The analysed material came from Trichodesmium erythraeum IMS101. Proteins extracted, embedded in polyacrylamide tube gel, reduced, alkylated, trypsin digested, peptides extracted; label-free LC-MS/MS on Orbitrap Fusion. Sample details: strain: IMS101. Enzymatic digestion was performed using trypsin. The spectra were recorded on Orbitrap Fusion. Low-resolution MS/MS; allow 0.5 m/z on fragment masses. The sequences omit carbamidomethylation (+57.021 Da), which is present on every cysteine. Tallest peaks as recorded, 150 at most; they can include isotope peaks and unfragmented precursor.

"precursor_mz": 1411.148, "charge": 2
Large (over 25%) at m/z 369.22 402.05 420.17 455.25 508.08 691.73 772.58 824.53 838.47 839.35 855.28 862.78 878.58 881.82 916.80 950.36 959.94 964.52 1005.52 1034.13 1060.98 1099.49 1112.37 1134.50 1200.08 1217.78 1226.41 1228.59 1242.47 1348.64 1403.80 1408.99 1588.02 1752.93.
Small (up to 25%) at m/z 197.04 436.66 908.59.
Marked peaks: y8+ = 908.59, y9+ = 1005.52, y19++ = 1034.13, b8+ = 855.28, b8-NH3+ = 838.47
Top hit: ATQQPVETSEESTATQQPVETSEESK [0.60]